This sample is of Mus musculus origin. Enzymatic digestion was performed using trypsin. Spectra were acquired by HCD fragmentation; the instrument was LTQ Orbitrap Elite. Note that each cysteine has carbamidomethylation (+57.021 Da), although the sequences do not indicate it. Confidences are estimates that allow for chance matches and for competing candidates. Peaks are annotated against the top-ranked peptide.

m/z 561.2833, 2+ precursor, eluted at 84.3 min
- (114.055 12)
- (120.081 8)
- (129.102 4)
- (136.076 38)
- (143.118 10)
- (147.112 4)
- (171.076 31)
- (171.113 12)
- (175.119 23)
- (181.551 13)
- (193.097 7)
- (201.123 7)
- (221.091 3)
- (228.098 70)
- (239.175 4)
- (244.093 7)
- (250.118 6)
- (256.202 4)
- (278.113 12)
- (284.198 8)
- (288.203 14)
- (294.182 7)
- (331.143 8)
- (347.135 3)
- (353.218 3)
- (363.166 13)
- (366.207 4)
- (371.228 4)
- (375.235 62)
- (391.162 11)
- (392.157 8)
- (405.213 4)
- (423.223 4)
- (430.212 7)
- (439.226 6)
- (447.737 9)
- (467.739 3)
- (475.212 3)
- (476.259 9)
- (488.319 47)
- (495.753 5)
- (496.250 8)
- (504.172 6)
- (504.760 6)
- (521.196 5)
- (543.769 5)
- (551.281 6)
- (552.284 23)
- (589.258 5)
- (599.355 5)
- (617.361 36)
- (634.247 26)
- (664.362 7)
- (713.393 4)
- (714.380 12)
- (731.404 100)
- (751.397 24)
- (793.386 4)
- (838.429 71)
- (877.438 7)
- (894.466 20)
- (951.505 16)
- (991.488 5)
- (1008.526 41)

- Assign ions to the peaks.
  175.119 = y1; 288.203 = y2; 375.235 = y3; 488.319 = y4; 617.361 = y5; 731.404 = y6; 366.207 = y6(2+); 894.466 = y7; 447.737 = y7(2+); 504.760 = y9(2+); 114.055 = b1; 171.076 = b2; 228.098 = b3; 391.162 = b4; 634.247 = b6; 599.355 = y5-H2O; 713.393 = y6-H2O; 714.380 = y6-NH3; 877.438 = y7-NH3; 439.226 = y7-NH3(2+); 467.739 = y8-NH3(2+); 991.488 = y9-NH3; 495.753 = y9-H2O(2+); 496.250 = y9-NH3(2+); 363.166 = a4; 193.097 = int(GY-CO); 201.123 = int(LS); 221.091 = int(GY); 244.093 = int(NE); 250.118 = int(YN-CO); 278.113 = int(YN); 392.157 = int(GGYN); 136.076 = immonium Y

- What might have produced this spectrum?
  {"(+42.01)-AGGYNELSIR": "99%"}
Probably co-isolated: LGISSLQEFK/2 at m/z 561.31, with 147.112 = y1; 171.113 = b2; 284.198 = b3; 294.182 = y2; 371.228 = b4; 423.223 = y3; 551.281 = y4; 664.362 = y5; 751.397 = y6; 838.429 = y7